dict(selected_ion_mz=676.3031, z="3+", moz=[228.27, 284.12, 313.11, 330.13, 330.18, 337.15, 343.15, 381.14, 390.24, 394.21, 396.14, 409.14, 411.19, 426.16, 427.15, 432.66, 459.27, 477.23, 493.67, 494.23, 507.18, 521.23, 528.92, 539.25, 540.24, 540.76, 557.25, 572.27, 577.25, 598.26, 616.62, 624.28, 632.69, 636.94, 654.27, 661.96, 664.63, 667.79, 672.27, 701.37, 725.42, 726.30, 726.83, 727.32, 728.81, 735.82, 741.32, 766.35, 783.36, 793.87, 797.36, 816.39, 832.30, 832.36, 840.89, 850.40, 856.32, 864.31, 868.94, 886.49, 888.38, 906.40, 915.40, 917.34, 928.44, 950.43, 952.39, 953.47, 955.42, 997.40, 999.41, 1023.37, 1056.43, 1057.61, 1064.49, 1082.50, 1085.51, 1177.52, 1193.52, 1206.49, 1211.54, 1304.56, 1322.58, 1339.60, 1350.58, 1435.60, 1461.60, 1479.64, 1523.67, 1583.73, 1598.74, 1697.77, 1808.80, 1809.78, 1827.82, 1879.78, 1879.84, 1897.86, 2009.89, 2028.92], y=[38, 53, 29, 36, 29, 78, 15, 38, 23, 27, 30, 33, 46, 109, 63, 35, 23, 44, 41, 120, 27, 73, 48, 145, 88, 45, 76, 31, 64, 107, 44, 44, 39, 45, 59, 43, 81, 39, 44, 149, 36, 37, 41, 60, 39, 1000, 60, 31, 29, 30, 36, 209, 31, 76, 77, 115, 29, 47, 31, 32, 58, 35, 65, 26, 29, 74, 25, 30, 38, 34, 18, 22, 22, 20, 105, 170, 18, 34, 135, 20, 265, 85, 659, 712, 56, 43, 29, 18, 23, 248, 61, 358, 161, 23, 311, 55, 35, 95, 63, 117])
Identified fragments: 459.27: y4, 701.37: y6, 816.39: y7, 953.47: y8, 477.23: y8^2, 1082.50: y9, 1211.54: y10, 1339.60: y11, 735.82: y12^2, 1583.73: y13, 1697.77: y14, 1897.86: y16, 330.13: b3, 557.25: b5, 1064.49: y9-H2O, 1193.52: y10-H2O, 1322.58: y11-NH3, 726.83: y12-H2O^2, 727.32: y12-NH3^2, 783.36: y13-H2O^2, 1808.80: y15-H2O, 1809.78: y15-NH3, 1879.84: y16-H2O, 426.16: b4-H2O, 427.15: b4-NH3, 539.25: b5-H2O, 540.24: b5-NH3, 1056.43: b9-H2O
Match: EAENLMQEEHDNQANVR, 0.99
Modifications: none
Precursor error: +3.2 ppm
Backbone bonds with an ion: 11 of 16
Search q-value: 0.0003
From protein: Antiviral innate immune response effector IFIT1 (IFIT1, P09914)
Location: 77-93
Protein's organism: Homo sapiens

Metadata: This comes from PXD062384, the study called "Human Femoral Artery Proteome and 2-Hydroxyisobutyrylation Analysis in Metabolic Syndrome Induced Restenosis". Species sampled: Homo sapiens. Digestion of the proteins employed trypsin. The peptides were measured on timsTOF Pro. These are deconvoluted peaks, so an ion of higher charge, the precursor included, can appear at its 1+ m/z.